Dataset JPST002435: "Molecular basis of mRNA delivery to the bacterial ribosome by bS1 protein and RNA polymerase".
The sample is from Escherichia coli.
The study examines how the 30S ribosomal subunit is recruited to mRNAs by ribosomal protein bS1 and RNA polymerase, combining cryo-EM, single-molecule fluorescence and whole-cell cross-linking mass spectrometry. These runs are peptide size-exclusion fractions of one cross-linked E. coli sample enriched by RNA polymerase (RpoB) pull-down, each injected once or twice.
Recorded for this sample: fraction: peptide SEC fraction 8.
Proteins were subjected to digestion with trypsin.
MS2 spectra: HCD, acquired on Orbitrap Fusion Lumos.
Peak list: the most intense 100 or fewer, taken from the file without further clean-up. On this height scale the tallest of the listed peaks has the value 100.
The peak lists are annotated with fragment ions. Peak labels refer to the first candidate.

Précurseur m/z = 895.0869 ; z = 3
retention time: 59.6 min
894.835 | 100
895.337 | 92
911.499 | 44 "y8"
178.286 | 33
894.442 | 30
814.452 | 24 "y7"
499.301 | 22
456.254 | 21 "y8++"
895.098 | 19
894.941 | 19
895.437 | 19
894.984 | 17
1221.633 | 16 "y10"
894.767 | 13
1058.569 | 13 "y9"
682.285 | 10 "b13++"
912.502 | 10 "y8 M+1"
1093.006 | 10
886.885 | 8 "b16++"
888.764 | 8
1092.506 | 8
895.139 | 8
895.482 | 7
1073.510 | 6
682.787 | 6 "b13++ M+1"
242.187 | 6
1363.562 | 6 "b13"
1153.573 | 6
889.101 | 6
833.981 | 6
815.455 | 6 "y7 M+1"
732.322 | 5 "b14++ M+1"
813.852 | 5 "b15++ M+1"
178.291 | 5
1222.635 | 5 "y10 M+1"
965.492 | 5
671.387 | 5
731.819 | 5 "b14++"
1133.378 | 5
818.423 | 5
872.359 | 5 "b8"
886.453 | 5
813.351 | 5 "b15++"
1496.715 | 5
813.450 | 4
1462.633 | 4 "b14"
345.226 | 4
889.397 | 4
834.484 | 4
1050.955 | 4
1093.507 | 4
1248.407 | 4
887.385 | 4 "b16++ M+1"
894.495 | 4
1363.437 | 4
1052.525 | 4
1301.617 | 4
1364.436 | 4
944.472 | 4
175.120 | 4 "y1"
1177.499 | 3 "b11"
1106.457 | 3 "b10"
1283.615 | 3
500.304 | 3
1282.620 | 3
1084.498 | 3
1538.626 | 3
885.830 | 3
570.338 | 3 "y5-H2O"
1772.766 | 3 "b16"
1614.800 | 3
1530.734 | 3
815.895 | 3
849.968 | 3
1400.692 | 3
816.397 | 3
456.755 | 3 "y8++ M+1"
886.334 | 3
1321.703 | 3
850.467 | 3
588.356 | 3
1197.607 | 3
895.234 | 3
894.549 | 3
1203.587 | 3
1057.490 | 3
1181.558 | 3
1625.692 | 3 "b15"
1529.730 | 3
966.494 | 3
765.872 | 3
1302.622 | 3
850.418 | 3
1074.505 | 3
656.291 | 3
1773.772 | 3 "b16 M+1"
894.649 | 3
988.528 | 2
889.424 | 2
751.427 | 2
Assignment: YAHDEANAYAAGEVYFPPEIAQTR, 90%
Modified residues: none
Formula: C121H171N31O39
Precursor mass error: +1.4 ppm
Intensity explained: 27%
Bond coverage: 9 of 23
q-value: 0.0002
Order not fixed by the main ion series: Y1-A8, Y9-A10, G12-E13, P18-T23